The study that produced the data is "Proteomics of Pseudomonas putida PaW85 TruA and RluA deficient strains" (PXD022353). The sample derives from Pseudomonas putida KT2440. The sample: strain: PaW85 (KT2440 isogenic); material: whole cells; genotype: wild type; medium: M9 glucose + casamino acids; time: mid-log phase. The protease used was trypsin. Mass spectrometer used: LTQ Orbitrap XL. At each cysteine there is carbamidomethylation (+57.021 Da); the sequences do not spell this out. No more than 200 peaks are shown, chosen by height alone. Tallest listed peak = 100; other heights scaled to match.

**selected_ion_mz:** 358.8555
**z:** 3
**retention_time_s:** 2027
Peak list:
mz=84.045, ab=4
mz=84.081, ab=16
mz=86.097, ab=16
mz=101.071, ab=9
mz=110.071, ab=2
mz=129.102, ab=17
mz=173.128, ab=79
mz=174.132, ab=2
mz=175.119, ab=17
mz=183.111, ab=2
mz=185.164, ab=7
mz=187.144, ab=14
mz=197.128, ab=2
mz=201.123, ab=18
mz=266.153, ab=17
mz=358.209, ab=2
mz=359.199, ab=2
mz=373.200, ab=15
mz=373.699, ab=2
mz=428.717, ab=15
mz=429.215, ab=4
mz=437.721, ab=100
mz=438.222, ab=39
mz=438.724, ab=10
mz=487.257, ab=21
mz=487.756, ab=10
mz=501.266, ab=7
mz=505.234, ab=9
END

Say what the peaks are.
ion	m/z
E-18 immonium	84.045
a2	173.128
a2 iso1	174.132
y1	175.119
b2-18	183.111
b2	201.123
y4(2+)	266.153
y6(2+)	373.200
y6(2+) iso1	373.699
y7-18(2+)	428.717
y7-18(2+) iso1	429.215
y7(2+)	437.721
y7(2+) iso1	438.222
y7(2+) iso2	438.724
y8(2+)	487.257
y8(2+) iso1	487.756

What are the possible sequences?
TVEVDRAER, high

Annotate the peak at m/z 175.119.
The ion observed at m/z 175.119 is y1. It represents the last residue (R), charge 1+.

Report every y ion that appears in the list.
y1, y4, y6, y7 and y8.